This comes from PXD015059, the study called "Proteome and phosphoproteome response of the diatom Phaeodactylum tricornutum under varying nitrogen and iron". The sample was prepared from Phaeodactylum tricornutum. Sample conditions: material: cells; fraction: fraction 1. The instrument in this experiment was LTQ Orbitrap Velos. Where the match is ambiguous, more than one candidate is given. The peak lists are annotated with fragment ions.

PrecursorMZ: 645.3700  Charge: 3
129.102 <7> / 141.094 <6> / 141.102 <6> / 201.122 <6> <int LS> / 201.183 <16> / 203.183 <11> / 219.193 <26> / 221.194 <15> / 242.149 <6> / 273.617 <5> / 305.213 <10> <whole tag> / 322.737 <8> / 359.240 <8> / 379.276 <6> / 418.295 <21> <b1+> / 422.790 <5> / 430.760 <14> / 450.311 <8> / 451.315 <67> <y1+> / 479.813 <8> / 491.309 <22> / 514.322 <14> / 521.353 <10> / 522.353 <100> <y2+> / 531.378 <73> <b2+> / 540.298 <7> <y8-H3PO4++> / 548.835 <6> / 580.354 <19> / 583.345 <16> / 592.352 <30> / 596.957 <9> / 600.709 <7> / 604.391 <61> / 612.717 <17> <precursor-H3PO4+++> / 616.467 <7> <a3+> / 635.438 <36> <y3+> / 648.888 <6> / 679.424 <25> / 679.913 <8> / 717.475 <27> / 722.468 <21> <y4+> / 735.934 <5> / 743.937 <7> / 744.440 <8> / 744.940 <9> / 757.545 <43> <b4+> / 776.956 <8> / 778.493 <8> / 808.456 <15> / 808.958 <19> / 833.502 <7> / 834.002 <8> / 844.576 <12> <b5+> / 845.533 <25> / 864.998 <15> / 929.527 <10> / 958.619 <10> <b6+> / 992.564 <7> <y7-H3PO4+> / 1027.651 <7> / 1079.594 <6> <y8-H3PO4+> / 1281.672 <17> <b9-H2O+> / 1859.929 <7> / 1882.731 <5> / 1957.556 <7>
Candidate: (+304.21)-LIILSNS(+79.97)SSLAK(+304.21) (prob. 0.85); alternatively (+304.21)-LIILSNSS(+79.97)SLAK(+304.21) (prob. 0.10)
Positional isomers that this scan does not fully resolve.
Monoisotopic mass: 1933.1111 Da
Precursor error: -11.8 ppm
Intensity explained: 44%
Observed mass: 1933.088 Da
Order taken from the database: S7-S8